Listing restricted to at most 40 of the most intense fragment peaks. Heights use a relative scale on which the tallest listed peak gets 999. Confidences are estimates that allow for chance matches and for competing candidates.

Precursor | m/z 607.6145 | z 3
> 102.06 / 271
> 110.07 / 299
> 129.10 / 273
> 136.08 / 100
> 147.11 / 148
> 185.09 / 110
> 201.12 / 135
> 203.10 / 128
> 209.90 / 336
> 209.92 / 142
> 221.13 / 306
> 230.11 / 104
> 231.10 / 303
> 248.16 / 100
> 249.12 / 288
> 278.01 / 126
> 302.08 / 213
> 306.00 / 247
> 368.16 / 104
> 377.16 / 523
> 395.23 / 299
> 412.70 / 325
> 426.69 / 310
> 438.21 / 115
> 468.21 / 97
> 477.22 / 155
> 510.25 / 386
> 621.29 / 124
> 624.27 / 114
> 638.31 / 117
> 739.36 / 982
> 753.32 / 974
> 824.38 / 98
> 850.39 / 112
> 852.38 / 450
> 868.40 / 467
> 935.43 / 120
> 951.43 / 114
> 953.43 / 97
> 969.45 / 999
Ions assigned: 102.06 -> immonium E, 110.07 -> immonium H, 129.10 -> y1-H2O, 147.11 -> y1, 201.12 -> int. VT, 203.10 -> int. TE-CO, 221.13 -> int. FT-CO, 230.11 -> int. TQ, 231.10 -> int. TE, 248.16 -> y2, 249.12 -> int. FT, 368.16 -> b7-H2O++, 377.16 -> b7++, 395.23 -> y3, 426.69 -> b8++, 438.21 -> b4, 468.21 -> b9-H2O++, 477.22 -> b9++, 510.25 -> y4, 621.29 -> y5-NH3, 624.27 -> b6, 638.31 -> y5, 739.36 -> y6, 753.32 -> b7, 850.39 -> y7-H2O, 852.38 -> b8, 868.40 -> y7, 951.43 -> y8-H2O, 953.43 -> b9, 969.45 -> y8
Candidates:
1) KGHDGEEVTETQDFTK 0.99
Elemental formula: C76H117N21O31
Theoretical neutral mass: 1819.8224 Da
Matched intensity: 83%
Cleavages seen: 11 of 15
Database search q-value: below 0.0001
Precursor neutral mass: 1819.822 Da
Order taken from the database: K1-D4, G5-E6

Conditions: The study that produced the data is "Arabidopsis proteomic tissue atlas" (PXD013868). The sample is from Arabidopsis thaliana. Experimental condition: strain: Columbia-0; genotype: wild type. Protein digestion was performed with trypsin. The instrument in this experiment was Q Exactive HF; ions were fragmented by HCD.